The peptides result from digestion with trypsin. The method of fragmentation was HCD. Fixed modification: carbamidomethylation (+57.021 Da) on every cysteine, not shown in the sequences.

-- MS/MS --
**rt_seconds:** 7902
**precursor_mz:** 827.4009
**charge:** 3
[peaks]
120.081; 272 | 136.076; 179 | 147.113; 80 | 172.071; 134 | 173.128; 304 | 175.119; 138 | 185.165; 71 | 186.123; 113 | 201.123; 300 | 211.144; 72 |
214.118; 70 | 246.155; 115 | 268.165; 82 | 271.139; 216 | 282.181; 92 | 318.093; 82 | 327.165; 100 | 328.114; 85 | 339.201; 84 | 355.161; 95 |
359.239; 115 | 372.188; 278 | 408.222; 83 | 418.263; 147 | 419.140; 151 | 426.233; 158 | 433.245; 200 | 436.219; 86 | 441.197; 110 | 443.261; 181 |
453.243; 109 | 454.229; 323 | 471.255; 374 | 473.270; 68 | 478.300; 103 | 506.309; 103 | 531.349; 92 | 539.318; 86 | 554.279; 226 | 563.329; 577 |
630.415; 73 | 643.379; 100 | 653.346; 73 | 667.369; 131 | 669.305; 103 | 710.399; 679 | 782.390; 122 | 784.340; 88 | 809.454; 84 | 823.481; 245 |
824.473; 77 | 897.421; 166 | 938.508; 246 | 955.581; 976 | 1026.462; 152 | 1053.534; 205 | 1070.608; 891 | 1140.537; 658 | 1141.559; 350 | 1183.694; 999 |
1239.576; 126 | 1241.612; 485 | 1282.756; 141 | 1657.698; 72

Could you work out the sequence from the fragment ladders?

The precursor, m/z 827.4009 with charge state 3+, has neutral mass 2479.181 Da.

y fragments, read from the C-terminus, starting with one water and one proton (19.018):
y1 175.119: +156.101 = R
y2 246.155: +71.036 = A
y3 359.239: +113.084 = L/I
y4 506.309: +147.070 = F
y5 563.329: +57.020 = G
y6 710.399: +147.070 = F
y7 823.481: +113.082 = L/I
y8 938.508: +115.027 = D
y9 1053.534: +115.026 = D
y11 1241.612: +188.078 = a gap consistent with G + M, or S + T
End of the y ladder to MH+: 1238.58 = a gap, not read here

b ladder from the N-terminus, baseline proton = 1.007:
b2 211.144: +210.137 = a gap consistent with L/I + P
b4 441.197: +230.053 = maybe D + D
b5 554.279: +113.082 = L/I
b6 667.369: +113.090 = L/I
b7 782.390: +115.021 = D
b8 897.421: +115.031 = D
b9 1026.462: +129.041 = E
b11 1239.576: +213.114 = a gap consistent with G + R, or N + V
b(n) 1657.698: +418.122 = a gap, not read here

Putting the steps together: (210.137 Da)(230.053 Da)LLDDE(213.114 Da)(188.078 Da)DDLFGFLAR. This is not a full sequence. Read L as L or I.

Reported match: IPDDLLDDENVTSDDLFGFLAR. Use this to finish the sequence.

IP weighs 210.137, for the gap of 210.137.
DD weighs 230.054, for the gap of 230.053.
NV weighs 213.111, for the gap of 213.114.
TS weighs 188.080, for the gap of 188.078.
Total: 2479.175 Da calculated, 2479.181 Da from the precursor.

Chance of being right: 99%
Labelled peaks:
120.081 imm. F
175.119 y1+
211.144 b2+
246.155 y2+
318.093 SDD internal
328.114 PDD internal
359.239 y3+
419.140 TSDD internal
441.197 b4+
506.309 y4+
554.279 b5+
563.329 y5+
667.369 b6+
669.305 PDDLLD internal
710.399 y6+
782.390 b7+
823.481 y7+
897.421 b8+
938.508 y8+
1026.462 b9+
1053.534 y9+
1239.576 b11+
1241.612 y11+
1657.698 b15+